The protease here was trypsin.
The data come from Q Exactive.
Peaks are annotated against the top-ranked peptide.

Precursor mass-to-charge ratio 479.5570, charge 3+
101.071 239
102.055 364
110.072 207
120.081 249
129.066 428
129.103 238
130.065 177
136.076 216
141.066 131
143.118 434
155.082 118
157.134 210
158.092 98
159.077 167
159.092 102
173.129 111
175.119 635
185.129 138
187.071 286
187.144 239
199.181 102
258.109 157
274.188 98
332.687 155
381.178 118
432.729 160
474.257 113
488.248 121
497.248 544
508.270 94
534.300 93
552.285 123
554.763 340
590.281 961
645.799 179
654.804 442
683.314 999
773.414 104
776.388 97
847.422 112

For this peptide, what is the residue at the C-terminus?
The residue is arginine (R).

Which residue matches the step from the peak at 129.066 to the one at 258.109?
The spacing comes out at 129.043. That corresponds to glutamate (E), residue mass 129.043.

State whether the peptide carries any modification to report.
No.

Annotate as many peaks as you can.
- 175.119: y1 +R
- 508.270: y3 +FW
- 332.687: y4 2+ +R
- 432.729: y6 2+ +AE
- 497.248: y7 2+ +E
- 554.763: y8 2+ +D
- 590.281: y9 2+ +A
- 654.804: y10 2+ +E
- 683.314: y11 2+ +G
- 129.066: b2 +AG
- 258.109: b3 +E
- 158.092: y1-NH3
- 776.388: y5-NH3
- 847.422: y6-NH3
- 488.248: y7-H2O 2+
- 645.799: y10-H2O 2+
- 101.071: a2
- 159.077: int. GE-CO
- 187.071: int. GE
- 102.055: immonium E
- 120.081: immonium F
- 159.092: immonium W

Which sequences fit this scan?
AGEADEAERFWR (0.99)